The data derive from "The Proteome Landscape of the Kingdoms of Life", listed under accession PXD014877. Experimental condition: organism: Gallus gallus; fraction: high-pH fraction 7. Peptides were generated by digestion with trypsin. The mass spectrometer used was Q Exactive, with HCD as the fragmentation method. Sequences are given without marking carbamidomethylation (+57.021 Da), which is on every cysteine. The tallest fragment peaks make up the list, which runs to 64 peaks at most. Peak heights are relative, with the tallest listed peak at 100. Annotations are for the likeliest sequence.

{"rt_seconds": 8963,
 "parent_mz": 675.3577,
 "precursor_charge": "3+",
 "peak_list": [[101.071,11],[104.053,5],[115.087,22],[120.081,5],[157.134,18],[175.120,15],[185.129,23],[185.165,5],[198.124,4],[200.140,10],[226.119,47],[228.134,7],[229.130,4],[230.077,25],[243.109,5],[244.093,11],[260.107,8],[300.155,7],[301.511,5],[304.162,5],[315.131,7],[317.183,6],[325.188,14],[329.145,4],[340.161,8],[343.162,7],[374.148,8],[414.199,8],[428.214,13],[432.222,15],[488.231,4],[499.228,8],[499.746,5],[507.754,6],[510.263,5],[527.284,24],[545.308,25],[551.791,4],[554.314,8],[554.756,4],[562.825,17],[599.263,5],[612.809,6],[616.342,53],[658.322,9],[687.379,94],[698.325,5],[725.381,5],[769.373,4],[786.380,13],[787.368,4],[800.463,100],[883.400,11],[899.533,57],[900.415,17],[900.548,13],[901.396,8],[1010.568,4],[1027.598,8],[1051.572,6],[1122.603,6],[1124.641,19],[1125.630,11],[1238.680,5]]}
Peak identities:
175.12: y1
304.16: y2
432.22: y3
545.31: y4
616.34: y5
687.38: y6
800.46: y7
899.53: y8
1027.60: y9
1124.64: y10
562.83: y10²⁺
1238.68: y11
185.13: b2
300.16: b3
428.21: b4
527.28: b5
658.32: b6
786.38: b7
900.42: b8
1010.57: y9-NH3
554.31: y10-NH3²⁺
510.26: b5-NH3
883.40: b8-NH3
157.13: a2
198.12: internal PQ-CO
200.14: internal QV-CO
226.12: internal PQ
228.13: internal QV
243.11: internal QN
244.09: internal DQ
260.11: internal MQ
315.13: internal ADQ
325.19: internal PQV
340.16: internal QNP
343.16: internal DQV
374.15: internal MQN
414.20: internal ADQV
101.07: imm(Q)
104.05: imm(M)
Peptide call: LADQVMQNPQVLAALQER
Estimated confidence: 99%
Error: -0.4 ppm
Backbone bonds with an ion: 16 of 17
Observed mass: 2023.051 Da
Order not shown by the fragments: L1-A2